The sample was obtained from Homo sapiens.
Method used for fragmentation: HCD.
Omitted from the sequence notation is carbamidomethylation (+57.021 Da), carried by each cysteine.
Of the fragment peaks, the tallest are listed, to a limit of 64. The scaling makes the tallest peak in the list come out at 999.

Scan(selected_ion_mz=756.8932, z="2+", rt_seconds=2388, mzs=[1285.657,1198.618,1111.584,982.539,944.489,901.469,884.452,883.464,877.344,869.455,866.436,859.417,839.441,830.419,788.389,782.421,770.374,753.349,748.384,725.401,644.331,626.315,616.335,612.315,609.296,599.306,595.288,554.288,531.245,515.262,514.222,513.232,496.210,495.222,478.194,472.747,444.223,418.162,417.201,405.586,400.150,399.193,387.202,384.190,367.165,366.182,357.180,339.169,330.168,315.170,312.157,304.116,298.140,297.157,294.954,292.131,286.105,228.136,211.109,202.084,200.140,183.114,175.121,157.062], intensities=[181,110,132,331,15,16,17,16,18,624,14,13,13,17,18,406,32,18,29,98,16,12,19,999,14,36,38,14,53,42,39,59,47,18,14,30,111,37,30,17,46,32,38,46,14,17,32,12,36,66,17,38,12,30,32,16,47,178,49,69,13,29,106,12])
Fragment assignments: y1 = 175.121; a2 = 200.140; int. NS = 202.084; b2-NH3 = 211.109; b2 = 228.136; int. SSE-H2O = 286.105; b3-H2O = 297.157; b3-NH3 = 298.140; int. SSE = 304.116; int. SEL-H2O = 312.157; b3 = 315.170; int. SEL = 330.168; b4-H2O = 384.190; y3 = 387.202; int. SSEL = 417.201; int. NSSE = 418.162; y4 = 444.223; b5-H2O = 513.232; b5-NH3 = 514.222; y5 = 515.262; b5 = 531.245; y6-NH3 = 595.288; y6 = 612.315; a6 = 616.335; b6-H2O = 626.315; b6 = 644.331; y7 = 725.401; prec-NH3++ = 748.384; b8-H2O = 770.374; y8 = 782.421; b8 = 788.389; y9 = 869.455; b9-H2O = 883.464; b9-NH3 = 884.452; b9 = 901.469; y10 = 982.539; y11 = 1111.584; y12 = 1198.618; y13 = 1285.657
Likeliest peptide: LNSSELSGLPAGPDR, probability 99%
Formula: C63H105N19O24 | Calculated monoisotopic mass: 1511.7580 Da | Mass error: +9.2 ppm | Cleavages seen: 12 of 14 | From protein: Elongation factor Ts, mitochondrial (TSFM, P43897) | Protein's organism: Homo sapiens | Observed mass: 1511.772 Da | Order not fixed by the main ion series: L1-N2, P13-D14